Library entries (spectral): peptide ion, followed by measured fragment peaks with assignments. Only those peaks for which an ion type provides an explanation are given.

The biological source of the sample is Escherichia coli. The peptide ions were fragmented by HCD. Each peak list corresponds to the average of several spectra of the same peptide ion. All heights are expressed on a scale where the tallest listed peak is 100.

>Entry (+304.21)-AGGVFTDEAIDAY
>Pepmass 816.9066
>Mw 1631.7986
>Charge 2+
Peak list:
589.362 [100] b4
952.509 [59] b7
182.083 [57] y1
736.432 [56] b5
136.077 [55] imm. Y
376.249 [53] b1
1152.588 [51] b9
102.056 [48] imm. E
1081.551 [44] b8
305.211 [33] tag ion
490.290 [31] b3
837.480 [24] b6
346.127 [20] int(TDE)
561.370 [20] a4
253.119 [18] y2
300.157 [16] int(AID)
433.271 [15] b2
316.116 [13] int(DEA)
Certainty: confident

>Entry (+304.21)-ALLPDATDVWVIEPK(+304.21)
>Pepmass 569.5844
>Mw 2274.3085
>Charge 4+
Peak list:
489.334 [100] b2
376.249 [97] b1
548.373 [94] y2
159.093 [76] imm. W
602.418 [56] b3
274.690 [44] y2++
451.319 [43] y1
500.201 [29] int(PDATD)
305.211 [21] tag ion
213.087 [20] int(PD)
284.125 [16] int(PDA)
599.270 [14] int(PDATDV)
1101.619 [14] b8
659.411 [13] y3-H2O
102.056 [13] imm. E
461.340 [11] a2
286.156 [8] int(VW)
243.135 [8] int(IE)
790.496 [7] y4
677.410 [7] y3
1200.670 [7] b9
215.140 [6] int(IE-CO)
258.162 [6] int(VW-CO)
348.253 [6] a1
Certainty: confident

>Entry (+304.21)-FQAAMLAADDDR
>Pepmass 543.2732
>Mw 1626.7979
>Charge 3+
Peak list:
290.147 [100] y2
175.120 [89] y1
722.412 [84] b4
104.053 [72] imm. M
662.276 [72] y6
651.373 [69] b3
452.277 [65] b1
580.339 [62] b2
101.072 [46] imm. Q
591.238 [41] y5
405.174 [37] y3
775.359 [34] y7
853.454 [33] b5
305.210 [29] tag ion
906.396 [20] y8
520.200 [18] y4
158.093 [17] y1-NH3
273.120 [13] y2-NH3
157.134 [12] int(LA-CO)
424.283 [10] a1
694.416 [10] a4
623.380 [9] a3
185.129 [9] int(LA)
143.082 [8] int(AA)
825.457 [7] a5
Certainty: confident

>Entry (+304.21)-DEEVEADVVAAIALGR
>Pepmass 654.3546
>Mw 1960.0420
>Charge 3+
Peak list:
1092.508 [100] b7
671.427 [99] y7
678.327 [77] b3
102.056 [75] imm. E
770.495 [56] y8
305.212 [55] tag ion
600.389 [54] y6
175.121 [54] y1
777.394 [53] b4
529.351 [39] y5
416.266 [39] y4
420.240 [33] b1
906.443 [32] b5
1191.575 [19] b8
256.168 [17] int(AAI)
345.228 [17] y3
232.143 [16] y2
158.094 [15] y1-NH3
Certainty: confident